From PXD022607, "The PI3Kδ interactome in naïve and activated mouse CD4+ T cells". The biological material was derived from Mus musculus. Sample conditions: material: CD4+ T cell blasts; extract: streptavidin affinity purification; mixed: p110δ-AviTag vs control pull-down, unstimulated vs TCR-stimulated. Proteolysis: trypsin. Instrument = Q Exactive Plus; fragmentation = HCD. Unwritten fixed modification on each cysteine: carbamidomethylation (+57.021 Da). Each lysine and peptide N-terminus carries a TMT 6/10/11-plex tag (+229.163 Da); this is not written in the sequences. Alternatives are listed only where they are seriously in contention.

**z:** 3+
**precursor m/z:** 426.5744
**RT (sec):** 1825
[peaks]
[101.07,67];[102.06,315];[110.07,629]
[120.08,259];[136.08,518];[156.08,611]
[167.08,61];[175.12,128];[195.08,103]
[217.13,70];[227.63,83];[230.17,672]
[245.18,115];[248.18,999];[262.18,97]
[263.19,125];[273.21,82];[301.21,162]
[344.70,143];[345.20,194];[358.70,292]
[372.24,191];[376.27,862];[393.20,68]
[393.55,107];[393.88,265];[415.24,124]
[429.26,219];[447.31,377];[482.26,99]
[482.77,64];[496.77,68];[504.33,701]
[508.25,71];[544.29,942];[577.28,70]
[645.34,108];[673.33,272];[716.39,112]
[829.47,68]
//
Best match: AAGDETGAK [almost certain]
Formula: C48[13C]8H94N12[15N]2O19
Calculated mass: 1276.7029 Da
Precursor error: -1.2 ppm
Matched intensity: 47%
Bond coverage: 8 of 8
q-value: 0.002
Annotated peaks:
102.06 → imm. E
230.17 → cleaved tag
273.21 → a1+
301.21 → b1+
372.24 → b2+
376.27 → y1+
429.26 → b3+
447.31 → y2+
504.33 → y3+
544.29 → b4+
645.34 → a5+
673.33 → b5+